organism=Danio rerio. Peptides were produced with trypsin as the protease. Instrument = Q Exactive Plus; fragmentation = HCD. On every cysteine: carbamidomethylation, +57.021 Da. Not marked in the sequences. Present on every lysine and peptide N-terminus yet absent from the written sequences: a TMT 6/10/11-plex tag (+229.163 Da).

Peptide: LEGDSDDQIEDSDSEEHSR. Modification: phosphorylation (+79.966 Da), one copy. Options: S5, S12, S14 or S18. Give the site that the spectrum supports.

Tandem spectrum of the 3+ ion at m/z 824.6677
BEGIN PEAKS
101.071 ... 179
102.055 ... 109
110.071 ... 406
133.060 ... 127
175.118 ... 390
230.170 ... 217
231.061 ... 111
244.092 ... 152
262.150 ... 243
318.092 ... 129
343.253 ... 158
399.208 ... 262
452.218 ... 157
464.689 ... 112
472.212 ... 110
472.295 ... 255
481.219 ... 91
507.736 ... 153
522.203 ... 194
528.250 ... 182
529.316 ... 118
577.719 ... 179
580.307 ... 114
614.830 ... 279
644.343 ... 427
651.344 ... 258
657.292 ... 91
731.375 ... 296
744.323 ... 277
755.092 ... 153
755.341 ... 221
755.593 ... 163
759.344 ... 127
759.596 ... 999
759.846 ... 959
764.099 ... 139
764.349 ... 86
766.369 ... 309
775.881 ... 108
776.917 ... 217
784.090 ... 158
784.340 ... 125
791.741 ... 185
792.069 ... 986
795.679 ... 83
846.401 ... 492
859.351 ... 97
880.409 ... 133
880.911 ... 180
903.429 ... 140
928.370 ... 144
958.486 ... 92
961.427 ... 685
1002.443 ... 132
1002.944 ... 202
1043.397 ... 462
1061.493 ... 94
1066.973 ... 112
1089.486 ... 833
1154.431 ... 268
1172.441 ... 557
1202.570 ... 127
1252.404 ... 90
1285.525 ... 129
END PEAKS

Answer: S12 (LEGDSDDQIEDS[Phospho]DSEEHSR). Supporting ion data: y6 at 744.323 and y7 at 859.351. Fit: S12, not S14. Take y2 at 262.150, y3 at 399.208 and y6 at 744.323: this evidence fits S12 and not S18. The fragment evidence, b6 at 846.401, b7 at 961.427 and b8 at 1089.486, agrees with S12 but not with S5.

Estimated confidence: firm, 99%
Interpreted peaks: [(101.071, "Imm-Q"), (102.055, "Imm-E"), (110.071, "Imm-H"), (175.118, "y1"), (230.170, "whole tag"), (231.061, "int. DD"), (244.092, "int. DQ"), (262.150, "y2"), (318.092, "int. DSD"), (343.253, "b1"), (399.208, "y3"), (464.689, "y8-H3PO4^2"), (472.295, "b2"), (522.203, "y9-H3PO4^2"), (528.250, "y4"), (529.316, "b3"), (644.343, "b4"), (657.292, "y5"), (731.375, "b5"), (744.323, "y6"), (846.401, "b6"), (859.351, "y7"), (928.370, "y8-H3PO4"), (961.427, "b7"), (1043.397, "y9-H3PO4"), (1061.493, "a8"), (1089.486, "b8"), (1172.441, "y10-H3PO4"), (1202.570, "b9"), (1252.404, "y10-H2O"), (1285.525, "y11-H3PO4")]